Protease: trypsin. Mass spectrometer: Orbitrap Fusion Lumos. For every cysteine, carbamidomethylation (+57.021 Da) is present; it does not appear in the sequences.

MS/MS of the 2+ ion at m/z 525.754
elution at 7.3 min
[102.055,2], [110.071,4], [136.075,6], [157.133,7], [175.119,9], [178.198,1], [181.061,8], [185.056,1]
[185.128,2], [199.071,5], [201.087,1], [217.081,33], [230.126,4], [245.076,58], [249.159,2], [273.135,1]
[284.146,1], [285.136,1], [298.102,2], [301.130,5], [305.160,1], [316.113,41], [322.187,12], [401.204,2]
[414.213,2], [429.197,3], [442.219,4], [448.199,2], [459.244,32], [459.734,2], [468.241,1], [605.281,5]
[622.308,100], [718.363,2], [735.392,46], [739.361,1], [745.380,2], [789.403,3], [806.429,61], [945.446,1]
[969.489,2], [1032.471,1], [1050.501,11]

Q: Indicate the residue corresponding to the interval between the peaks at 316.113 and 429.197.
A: The gap is 113.084, which matches leucine or isoleucine (L/I), residue mass 113.084.

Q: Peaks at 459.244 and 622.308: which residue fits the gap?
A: A difference of 163.064 is observed; it matches tyrosine (Y), residue mass 163.063.

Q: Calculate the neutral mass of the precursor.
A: First m/z − 1.00728, then × 2: 1049.493 Da.

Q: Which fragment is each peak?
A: 175.12 -> y1, 322.19 -> y2, 459.24 -> y3, 622.31 -> y4, 735.39 -> y5, 806.43 -> y6, 468.24 -> y7(2+), 245.08 -> b2, 316.11 -> b3, 429.20 -> b4, 305.16 -> y2-NH3, 442.22 -> y3-NH3, 605.28 -> y4-NH3, 718.36 -> y5-NH3, 789.40 -> y6-NH3, 298.10 -> b3-H2O, 217.08 -> a2, 401.20 -> a4, 1050.50 -> precursor, 157.13 -> internal-AI-CO, 185.13 -> internal-AI, 201.09 -> internal-EA, 273.14 -> internal-YH-CO, 285.14 -> internal-HF, 301.13 -> internal-YH, 414.21 -> internal-IYH, 448.20 -> internal-YHF, 102.06 -> Imm-E, 110.07 -> Imm-H, 136.08 -> Imm-Y

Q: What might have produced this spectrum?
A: DEAIYHFR (almost certain)

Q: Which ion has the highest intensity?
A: m/z 622.308: y4, the last 4 residues (YHFR), charge 1+.